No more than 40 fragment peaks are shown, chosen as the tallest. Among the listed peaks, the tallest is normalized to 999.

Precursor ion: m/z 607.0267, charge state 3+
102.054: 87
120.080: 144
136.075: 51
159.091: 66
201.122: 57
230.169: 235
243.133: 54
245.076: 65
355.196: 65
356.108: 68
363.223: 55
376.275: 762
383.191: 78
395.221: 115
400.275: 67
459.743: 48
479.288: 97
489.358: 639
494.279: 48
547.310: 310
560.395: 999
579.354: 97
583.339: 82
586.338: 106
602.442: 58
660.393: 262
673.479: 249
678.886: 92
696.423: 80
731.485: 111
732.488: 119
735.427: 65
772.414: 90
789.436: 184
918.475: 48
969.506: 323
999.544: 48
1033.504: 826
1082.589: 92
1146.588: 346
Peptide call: (+229.16)-LGM(+15.99)LEEDLIALK(+229.16)
Est. probability: 99%
Also possible: n/a
Mods: a TMT 6/10/11-plex tag on the N-terminus, oxidation on M3 and a TMT 6/10/11-plex tag on K12; Elemental formula: C76[13C]8H145N15[15N]2O24S; Calculated mass: 1818.0578 Da; Backbone bonds with an ion: 10 of 11; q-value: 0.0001; Precursor neutral mass: 1818.058 Da; Order not fixed by the main ion series: L1-G2
Peak assignments: 102.054 imm. E | 230.169 whole tag | 243.133 internal-LE | 245.076 internal-ED | 376.275 y1 | 400.275 b2 | 489.358 y2 | 547.310 b3 | 560.395 y3 | 660.393 b4 | 673.479 y4 | 789.436 b5 | 918.475 b6 | 969.506 b7-CH4SO | 1033.504 b7 | 1082.589 b8-CH4SO | 1146.588 b8

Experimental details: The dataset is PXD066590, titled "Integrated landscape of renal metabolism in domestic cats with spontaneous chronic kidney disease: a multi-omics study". Sample: Felis catus. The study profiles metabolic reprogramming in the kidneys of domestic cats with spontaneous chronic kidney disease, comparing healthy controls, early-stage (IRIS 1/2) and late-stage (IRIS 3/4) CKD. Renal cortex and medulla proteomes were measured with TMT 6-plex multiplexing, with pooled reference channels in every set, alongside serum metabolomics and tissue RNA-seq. Digest: trypsin. MS used: Orbitrap Fusion Lumos.